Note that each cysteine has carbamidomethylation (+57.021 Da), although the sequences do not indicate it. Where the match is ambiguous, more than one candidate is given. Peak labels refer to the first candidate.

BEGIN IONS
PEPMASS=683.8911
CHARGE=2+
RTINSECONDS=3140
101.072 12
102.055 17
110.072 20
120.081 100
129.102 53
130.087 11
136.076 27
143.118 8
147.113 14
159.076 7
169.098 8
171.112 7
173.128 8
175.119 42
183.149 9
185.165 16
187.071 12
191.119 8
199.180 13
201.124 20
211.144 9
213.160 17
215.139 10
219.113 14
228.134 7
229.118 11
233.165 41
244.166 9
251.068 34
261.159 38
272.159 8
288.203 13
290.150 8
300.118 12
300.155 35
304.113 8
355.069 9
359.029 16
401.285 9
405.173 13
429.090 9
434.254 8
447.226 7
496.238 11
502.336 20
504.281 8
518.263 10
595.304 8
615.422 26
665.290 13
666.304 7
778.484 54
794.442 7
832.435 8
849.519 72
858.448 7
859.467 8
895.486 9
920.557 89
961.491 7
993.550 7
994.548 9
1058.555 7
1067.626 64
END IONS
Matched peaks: 175.119 = y1; 288.203 = y2; 401.285 = y3; 502.336 = y4; 615.422 = y5; 778.484 = y6; 849.519 = y7; 920.557 = y8; 1067.626 = y9; 187.071 = b2; 300.155 = b3; 447.226 = b4; 518.263 = b5; 159.076 = a2; 272.159 = a3; 191.119 = FA-CO internal; 201.124 = DI-CO internal; 215.139 = IT internal; 219.113 = FA internal; 229.118 = DI internal; 233.165 = IF-CO internal; 261.159 = IF internal; 290.150 = FAA internal; 120.081 = imm(F); 136.076 = imm(Y)
Top candidate: ADIFAAYITLLR - 99%
Mods: none
Chemical formula: C65H103N15O17
Calculated monoisotopic mass: 1365.7656 Da
Share of listed intensity explained: 62%
Cleavages seen: 10 of 11
From protein: TATA-binding protein interacting (TIP20) domain-containing protein (PMEA_00019662, A0AAU9XBA7)
Residues: 390-401
Neutral mass: 1365.768 Da

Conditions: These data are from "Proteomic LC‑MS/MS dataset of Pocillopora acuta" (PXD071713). The sample was sourced from Pocillopora acuta. Pools of 10 larvae extracted with TFA and neutralised with Tris, reduced (TCEP), alkylated (chloroacetamide), trypsin-digested and C18-desalted. NanoLC on CSH C18 with a 45 min gradient, Q Exactive HF, positive ESI, Top20 DDA. Recorded for this sample: material: whole larvae (pool of 10); time: stage 4 settler. The peptides come from proteins digested with trypsin. The spectra come from Q Exactive HF, and fragmentation was by HCD.